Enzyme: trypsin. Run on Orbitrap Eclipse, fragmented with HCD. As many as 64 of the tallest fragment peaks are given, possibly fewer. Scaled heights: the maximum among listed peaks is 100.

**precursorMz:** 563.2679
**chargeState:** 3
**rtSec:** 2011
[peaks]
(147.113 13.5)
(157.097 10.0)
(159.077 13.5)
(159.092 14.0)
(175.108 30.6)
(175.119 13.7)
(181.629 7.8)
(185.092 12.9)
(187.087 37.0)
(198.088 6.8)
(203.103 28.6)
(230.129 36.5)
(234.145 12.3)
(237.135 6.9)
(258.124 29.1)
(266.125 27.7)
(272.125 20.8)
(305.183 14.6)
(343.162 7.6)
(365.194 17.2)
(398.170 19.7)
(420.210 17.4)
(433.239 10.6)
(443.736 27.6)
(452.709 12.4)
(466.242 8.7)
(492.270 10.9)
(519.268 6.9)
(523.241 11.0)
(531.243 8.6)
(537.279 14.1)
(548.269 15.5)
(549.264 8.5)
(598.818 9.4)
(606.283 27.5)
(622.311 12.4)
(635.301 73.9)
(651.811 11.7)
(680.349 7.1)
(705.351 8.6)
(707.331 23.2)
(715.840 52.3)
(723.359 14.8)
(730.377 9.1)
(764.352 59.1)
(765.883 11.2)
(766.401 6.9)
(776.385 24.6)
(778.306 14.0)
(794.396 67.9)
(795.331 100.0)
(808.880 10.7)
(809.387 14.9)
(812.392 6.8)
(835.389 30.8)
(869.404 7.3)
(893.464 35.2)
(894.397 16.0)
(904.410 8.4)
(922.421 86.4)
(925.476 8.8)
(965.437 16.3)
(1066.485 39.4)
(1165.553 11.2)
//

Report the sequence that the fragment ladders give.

With a charge of 3+, the precursor at m/z 563.2679 amounts to 1686.782 Da as a neutral molecule.

y series, C-terminal end first, starting from the mass of water plus a proton (19.018):
y1 147.113: +128.095 = K
y2 234.145: +87.032 = S
y3 305.183: +71.038 = A
y4 420.210: +115.027 = D
y5 548.269: +128.059 = Q
y6 635.301: +87.032 = S
y7 795.331: +160.030 = C(+57.02)
y8 894.397: +99.066 = V
y9 965.437: +71.040 = A
y10 1066.485: +101.048 = T
y11 1165.553: +99.068 = V
From the final y ion to the whole peptide (MH+): 522.24 = a gap (residues unknown)

b ladder (N-terminus first), start = proton (1.007):
b2 258.124: +257.117 = possibly A + W, or E + Q (order not shown)
b(n) 523.241: +265.117 = possibly H + Q (order not shown)
b(n) 622.311: +99.070 = V
b(n) 723.359: +101.048 = T
b(n) 794.396: +71.037 = A
b(n) 893.464: +99.068 = V

Partial sequence: [257.117 Da][265.117 Da]VTAVC(cam)SQDASK.

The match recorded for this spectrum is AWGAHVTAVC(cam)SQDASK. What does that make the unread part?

The gap of 257.117 is AW, calculated 257.116.
The gap of 265.117 is GAH, calculated 265.117.
Peptide mass: 1686.778 Da (calculated).

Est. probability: 99%
Annotation: {"147.113": "y_1", "159.077": "internal-AS", "159.092": "immonium W", "230.129": "a_2", "234.145": "y_2", "237.135": "internal-HV", "258.124": "b_2", "266.125": "y_5-NH3(2+)", "305.183": "y_3", "365.194": "internal-GAHV", "398.170": "y_7(2+)", "420.210": "y_4", "523.241": "b_5", "531.243": "y_5-NH3", "548.269": "y_5", "622.311": "b_6", "635.301": "y_6", "651.811": "y_12(2+)", "705.351": "b_7-H2O", "707.331": "y_14-NH3(2+)", "715.840": "y_14(2+)", "723.359": "b_7", "766.401": "a_8", "776.385": "b_8-H2O", "778.306": "y_7-NH3", "794.396": "b_8", "795.331": "y_7", "808.880": "y_15(2+)", "809.387": "y_15(2+) 13C", "893.464": "b_9", "894.397": "y_8", "965.437": "y_9", "1066.485": "y_10", "1165.553": "y_11"}